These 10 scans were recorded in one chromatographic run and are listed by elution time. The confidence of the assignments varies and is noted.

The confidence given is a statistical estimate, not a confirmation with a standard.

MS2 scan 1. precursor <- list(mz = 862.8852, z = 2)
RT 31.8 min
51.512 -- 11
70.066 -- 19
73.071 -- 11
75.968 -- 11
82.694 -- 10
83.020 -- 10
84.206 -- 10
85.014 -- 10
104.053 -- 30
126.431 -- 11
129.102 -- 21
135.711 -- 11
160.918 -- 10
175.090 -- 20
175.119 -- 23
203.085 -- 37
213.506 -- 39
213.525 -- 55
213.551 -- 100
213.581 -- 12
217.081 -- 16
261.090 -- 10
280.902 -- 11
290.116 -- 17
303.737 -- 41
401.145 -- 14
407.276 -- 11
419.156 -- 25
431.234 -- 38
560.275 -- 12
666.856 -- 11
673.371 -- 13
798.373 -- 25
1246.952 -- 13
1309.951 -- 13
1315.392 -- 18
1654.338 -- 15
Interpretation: MASEMEKDELEAGQR as its M+1 isotope, near certain, 99%
Peak labels: 431.234 y4, 203.085 b2, 104.053 imm(M), 419.156 b4, 175.119 y1, 175.090 a2, 290.116 b3, 401.145 b4-18, 673.371 y6, 560.275 y5

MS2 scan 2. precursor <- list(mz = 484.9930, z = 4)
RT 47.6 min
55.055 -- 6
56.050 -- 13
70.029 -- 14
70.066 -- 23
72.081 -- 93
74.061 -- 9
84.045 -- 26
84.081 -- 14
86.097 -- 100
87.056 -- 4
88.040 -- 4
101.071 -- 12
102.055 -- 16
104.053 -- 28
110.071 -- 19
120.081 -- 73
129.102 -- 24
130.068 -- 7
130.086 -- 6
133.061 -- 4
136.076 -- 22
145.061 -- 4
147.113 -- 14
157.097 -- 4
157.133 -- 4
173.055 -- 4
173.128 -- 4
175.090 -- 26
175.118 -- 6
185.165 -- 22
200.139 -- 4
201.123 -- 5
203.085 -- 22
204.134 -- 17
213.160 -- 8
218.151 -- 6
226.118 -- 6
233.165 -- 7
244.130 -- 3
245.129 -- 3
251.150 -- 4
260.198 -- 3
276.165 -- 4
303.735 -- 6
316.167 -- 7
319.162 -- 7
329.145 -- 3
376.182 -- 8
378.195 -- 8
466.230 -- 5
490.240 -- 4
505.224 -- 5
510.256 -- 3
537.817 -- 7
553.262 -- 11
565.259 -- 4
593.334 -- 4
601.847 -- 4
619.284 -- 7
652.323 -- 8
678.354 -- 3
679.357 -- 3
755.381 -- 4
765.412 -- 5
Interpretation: N[Deamidated]GVNLHLGHTVAAFEGDGK, toss-up, 45%
Peak labels: 86.097 imm(L/I), 72.081 imm(V), 120.081 imm(F), 84.045 imm(E-18), 129.102 y1-18, 110.071 imm(H), 204.134 y2, 102.055 imm(E), 147.113 y1, 84.081 imm(K-17), 74.061 y1^2, 376.182 y4, 619.284 b6-17, 319.162 y3, 130.086 y1-17, 505.224 y5, 201.123 TV internal, 145.061 a2, 88.040 a1, 251.150 LH internal, 173.055 b2, 157.097 GV internal, 87.056 imm(N), 173.128 TV-28 internal, 244.130 a3

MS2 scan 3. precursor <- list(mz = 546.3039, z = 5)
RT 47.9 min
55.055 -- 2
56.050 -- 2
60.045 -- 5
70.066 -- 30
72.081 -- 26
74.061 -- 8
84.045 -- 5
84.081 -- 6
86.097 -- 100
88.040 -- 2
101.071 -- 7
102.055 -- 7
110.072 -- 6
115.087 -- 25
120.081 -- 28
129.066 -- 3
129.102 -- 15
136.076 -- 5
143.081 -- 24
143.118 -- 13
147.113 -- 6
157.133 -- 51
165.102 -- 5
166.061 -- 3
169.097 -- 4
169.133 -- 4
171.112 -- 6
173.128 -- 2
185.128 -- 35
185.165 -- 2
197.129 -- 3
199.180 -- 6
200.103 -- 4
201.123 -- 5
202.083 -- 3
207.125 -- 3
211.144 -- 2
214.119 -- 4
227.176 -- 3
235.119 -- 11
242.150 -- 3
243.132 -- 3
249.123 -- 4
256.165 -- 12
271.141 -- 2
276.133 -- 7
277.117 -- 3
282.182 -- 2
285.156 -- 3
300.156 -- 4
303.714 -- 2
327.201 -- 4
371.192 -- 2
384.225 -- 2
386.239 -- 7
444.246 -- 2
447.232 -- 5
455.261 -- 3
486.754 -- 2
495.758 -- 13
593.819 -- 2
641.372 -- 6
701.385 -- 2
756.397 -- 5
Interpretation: not identified

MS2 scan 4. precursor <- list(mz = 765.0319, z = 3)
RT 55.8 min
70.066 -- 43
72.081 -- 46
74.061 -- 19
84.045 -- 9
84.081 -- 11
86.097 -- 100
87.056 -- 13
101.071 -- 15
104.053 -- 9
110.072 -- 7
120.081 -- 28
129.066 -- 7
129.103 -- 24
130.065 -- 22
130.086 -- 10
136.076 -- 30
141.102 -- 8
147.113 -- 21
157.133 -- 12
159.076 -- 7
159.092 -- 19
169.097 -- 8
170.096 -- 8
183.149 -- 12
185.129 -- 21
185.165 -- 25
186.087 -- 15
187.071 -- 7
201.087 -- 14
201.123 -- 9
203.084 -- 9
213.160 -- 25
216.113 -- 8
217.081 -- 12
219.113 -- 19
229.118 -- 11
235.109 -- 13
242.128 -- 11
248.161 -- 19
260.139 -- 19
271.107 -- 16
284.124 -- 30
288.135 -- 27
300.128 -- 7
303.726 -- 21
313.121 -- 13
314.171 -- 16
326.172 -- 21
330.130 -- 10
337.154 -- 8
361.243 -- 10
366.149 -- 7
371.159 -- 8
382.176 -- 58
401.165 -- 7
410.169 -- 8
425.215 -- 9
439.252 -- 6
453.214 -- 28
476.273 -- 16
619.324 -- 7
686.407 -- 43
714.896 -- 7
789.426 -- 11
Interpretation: WTPADSFSGATDANGQPIDLTK as its M+1 isotope, very likely, 85%
Peak labels: 86.097 imm(L/I), 70.066 imm(P), 686.407 y6, 284.124 PAD internal, 120.081 imm(F), 288.135 b2, 129.103 y1-18, 147.113 y1, 326.172 PID internal, 74.061 y1^2, 260.139 a2, 248.161 y2, 159.092 imm(W), 476.273 y4, 101.071 imm(Q), 87.056 imm(N), 84.081 imm(K-17), 130.086 y1-17, 361.243 y3, 84.045 imm(Q-17), 371.159 PADS internal, 300.128 NGQ internal, 439.252 PIDL internal

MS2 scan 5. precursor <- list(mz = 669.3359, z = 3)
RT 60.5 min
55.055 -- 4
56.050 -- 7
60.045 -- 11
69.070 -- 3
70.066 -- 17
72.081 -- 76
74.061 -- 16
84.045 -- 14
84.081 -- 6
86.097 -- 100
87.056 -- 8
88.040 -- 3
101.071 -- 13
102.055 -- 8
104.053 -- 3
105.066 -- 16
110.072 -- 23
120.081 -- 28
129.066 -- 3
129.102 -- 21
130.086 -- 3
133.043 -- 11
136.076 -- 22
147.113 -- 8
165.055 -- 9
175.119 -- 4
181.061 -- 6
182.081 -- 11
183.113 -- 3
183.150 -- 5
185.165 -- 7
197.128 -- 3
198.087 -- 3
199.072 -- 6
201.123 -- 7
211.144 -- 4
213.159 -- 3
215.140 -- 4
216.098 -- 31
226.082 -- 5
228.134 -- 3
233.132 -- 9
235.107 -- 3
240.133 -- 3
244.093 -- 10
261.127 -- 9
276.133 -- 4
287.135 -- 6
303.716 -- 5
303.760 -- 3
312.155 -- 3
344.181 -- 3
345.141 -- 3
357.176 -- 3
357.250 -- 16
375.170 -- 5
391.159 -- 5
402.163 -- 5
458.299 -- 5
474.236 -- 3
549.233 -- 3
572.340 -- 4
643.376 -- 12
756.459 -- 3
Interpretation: SQADFQDITNELANTPLK as its M+1 isotope, near certain, 99%
Peak labels: 86.097 imm(L/I), 216.098 b2, 120.081 imm(F), 129.102 y1-18, 70.066 imm(P), 357.250 y3, 74.061 y1^2, 84.045 imm(E-18), 101.071 imm(Q), 643.376 y6, 60.045 a1, 244.093 QD internal, 102.055 imm(E), 87.056 imm(N), 147.113 y1, 199.072 b2-17, 84.081 imm(K-17), 287.135 b3, 402.163 b4, 183.150 PL-28 internal, 458.299 y4, 391.159 DFQ internal, 211.144 PL internal, 215.140 IT internal, 572.340 y5, 276.133 FQ internal, 345.141 TNE internal, 130.086 y1-17, 357.176 QDI internal, 549.233 b5, 198.087 b2-18, 88.040 imm(D), 756.459 y7, 197.128 IT-18 internal

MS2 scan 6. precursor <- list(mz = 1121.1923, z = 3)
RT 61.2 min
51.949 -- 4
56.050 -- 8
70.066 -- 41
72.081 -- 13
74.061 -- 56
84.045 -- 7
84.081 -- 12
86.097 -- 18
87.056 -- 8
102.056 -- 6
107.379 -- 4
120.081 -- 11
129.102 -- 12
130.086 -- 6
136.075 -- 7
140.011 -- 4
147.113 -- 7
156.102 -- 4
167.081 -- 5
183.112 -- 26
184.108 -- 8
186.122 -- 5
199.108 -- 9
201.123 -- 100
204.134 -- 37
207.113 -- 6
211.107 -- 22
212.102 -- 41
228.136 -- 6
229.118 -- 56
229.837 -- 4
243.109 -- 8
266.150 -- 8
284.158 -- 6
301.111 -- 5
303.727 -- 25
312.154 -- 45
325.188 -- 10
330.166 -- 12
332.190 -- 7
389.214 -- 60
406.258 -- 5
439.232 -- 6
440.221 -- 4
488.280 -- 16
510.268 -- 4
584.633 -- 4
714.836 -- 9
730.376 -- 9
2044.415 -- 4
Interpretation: EVTPNLNAFYHDQNTLSFDNFYNQVGQGK as its M+1 isotope, very likely, 85%
Peak labels: 201.123 a2, 389.214 y4, 74.061 y1^2, 229.118 b2, 312.154 b3-18, 70.066 imm(P), 212.102 PN internal, 204.134 y2, 211.107 b2-18, 86.097 imm(L/I), 488.280 y5, 72.081 imm(V), 84.081 imm(K-17), 129.102 y1-18, 330.166 b3, 120.081 imm(F), 325.188 PNL internal, 199.108 TP internal, 730.376 y7, 87.056 imm(N), 243.109 QN internal, 184.108 PN-28 internal, 84.045 imm(E-18), 332.190 y3, 147.113 y1, 136.075 imm(Y), 102.056 a1, 130.086 y1-17, 439.232 PNLN internal, 228.136 NL internal, 186.122 y2-18, 510.268 PNLNA internal

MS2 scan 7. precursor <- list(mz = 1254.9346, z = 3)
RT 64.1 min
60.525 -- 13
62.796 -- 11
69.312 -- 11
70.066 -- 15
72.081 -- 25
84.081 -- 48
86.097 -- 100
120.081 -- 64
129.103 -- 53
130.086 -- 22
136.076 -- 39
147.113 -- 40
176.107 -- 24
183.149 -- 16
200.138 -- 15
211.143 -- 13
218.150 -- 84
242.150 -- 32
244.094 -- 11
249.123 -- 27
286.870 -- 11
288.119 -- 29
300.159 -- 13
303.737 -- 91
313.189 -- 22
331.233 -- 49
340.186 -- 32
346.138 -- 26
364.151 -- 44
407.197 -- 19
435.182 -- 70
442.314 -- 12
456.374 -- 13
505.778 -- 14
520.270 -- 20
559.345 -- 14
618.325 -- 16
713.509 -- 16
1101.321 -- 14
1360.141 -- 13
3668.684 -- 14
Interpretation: FTDAISDVYAADKAPLEIYESDTM[Oxidation]GPQAADDLLAK as its M+2 isotope, toss-up, 60%
Peak labels: 86.097 imm(L/I), 218.150 y2, 435.182 b4, 120.081 imm(F), 129.103 y1-18, 331.233 y3, 84.081 imm(K-17), 364.151 b3, 147.113 y1, 136.076 imm(Y), 340.186 PLE internal, 288.119 TDA internal, 249.123 b2, 346.138 b3-18, 72.081 imm(V), 130.086 y1-17, 183.149 PL-28 internal, 70.066 imm(P), 200.138 y2-18, 559.345 y5, 211.143 PL internal

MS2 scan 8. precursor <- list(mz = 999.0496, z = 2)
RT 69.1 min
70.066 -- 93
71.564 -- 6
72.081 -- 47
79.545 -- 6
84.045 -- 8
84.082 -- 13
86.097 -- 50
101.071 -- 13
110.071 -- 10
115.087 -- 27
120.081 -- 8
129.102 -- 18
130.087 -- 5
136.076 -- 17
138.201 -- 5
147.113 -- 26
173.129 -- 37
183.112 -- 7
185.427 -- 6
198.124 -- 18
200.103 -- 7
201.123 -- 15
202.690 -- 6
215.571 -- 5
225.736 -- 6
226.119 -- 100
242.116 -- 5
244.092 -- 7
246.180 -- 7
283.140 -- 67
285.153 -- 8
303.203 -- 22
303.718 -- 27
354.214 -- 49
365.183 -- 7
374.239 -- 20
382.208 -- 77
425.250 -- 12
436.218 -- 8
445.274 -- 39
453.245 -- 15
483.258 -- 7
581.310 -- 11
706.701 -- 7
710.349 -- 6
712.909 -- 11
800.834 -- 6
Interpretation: TVPQGVAQEITDTLVAAGVK, very likely, 90%
Peak labels: 70.066 imm(P), 382.208 VPQG internal, 283.140 PQG internal, 86.097 imm(L/I), 72.081 imm(V), 445.274 y5, 173.129 a2, 147.113 y1, 303.203 y3, 374.239 y4, 129.102 y1-18, 201.123 b2, 453.245 PQGVA internal, 101.071 imm(Q), 84.082 imm(K-17), 84.045 imm(E-18), 285.153 QGV internal, 183.112 b2-18, 246.180 y2, 200.103 AAG internal, 483.258 b5, 130.087 y1-17

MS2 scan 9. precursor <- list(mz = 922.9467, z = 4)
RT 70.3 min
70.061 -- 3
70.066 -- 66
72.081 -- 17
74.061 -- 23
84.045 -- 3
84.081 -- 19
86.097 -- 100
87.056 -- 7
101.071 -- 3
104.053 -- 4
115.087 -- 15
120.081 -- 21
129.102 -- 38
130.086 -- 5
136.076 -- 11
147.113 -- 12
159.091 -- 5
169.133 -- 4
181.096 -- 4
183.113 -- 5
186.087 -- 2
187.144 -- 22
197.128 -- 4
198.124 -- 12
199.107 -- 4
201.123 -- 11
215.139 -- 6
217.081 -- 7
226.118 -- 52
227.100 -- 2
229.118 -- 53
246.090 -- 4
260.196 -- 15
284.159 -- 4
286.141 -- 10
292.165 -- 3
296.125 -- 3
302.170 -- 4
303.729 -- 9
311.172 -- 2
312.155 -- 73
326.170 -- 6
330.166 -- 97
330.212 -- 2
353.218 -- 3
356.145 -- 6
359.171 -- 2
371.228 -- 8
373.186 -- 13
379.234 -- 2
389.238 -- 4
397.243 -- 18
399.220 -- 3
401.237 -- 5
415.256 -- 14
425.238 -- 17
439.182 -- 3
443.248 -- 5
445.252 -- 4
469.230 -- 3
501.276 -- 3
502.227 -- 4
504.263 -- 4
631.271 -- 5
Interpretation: LDTLPQFEEWMNSYKPEELFNADGSLKDELK as its M+2 isotope, very likely, 85%
Peak labels: 86.097 imm(L/I), 330.166 b3, 312.155 b3-18, 70.066 imm(P), 229.118 b2, 226.118 PQ internal, 129.102 y1-18, 74.061 y1^2, 187.144 TL-28 internal, 120.081 imm(F), 84.081 imm(K-17), 425.238 b4-18, 260.196 y2, 415.256 a4, 373.186 PQF internal, 198.124 PQ-28 internal, 147.113 y1, 201.123 a2, 136.076 imm(Y), 371.228 y3-18, 217.081 DT internal, 87.056 imm(N), 215.139 TL internal, 356.145 PEE internal, 159.091 imm(W), 443.248 b4, 130.086 y1-17, 631.271 PQFEE internal, 504.263 y4, 104.053 imm(M), 389.238 y3, 502.227 PQFE internal, 199.107 PE-28 internal, 246.090 MN internal, 445.252 y8^2, 302.170 a3, 197.128 TL-18 internal, 101.071 imm(Q), 292.165 YK internal, 84.045 imm(E-18), 469.230 PEEL internal, 227.100 PE internal, 186.087 NA internal

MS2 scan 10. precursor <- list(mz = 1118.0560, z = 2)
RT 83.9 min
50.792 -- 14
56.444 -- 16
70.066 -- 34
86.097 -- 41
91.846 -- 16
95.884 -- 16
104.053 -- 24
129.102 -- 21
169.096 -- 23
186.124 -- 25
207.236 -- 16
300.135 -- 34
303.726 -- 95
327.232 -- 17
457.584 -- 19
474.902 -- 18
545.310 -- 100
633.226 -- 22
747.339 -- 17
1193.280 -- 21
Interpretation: MSDPAMIEEIMAAVSIPVMAK as its M+1 isotope, toss-up, 60%
Peak labels: 545.310 y5, 86.097 imm(L/I), 300.135 PAM internal, 70.066 imm(P), 104.053 imm(M), 633.226 b6, 129.102 y1-18

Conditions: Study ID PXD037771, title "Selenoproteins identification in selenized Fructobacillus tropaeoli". This one is from Fructobacillus tropaeoli. Sample details: strain: CRL 2034; material: cell-free extract; medium: MRSf; time: 24 h growth; extract: size-exclusion chromatography selenium peak fraction, trypsin digest. Enzymatic digestion was performed using trypsin. Precursors were fragmented using HCD; instrument: Q Exactive HF.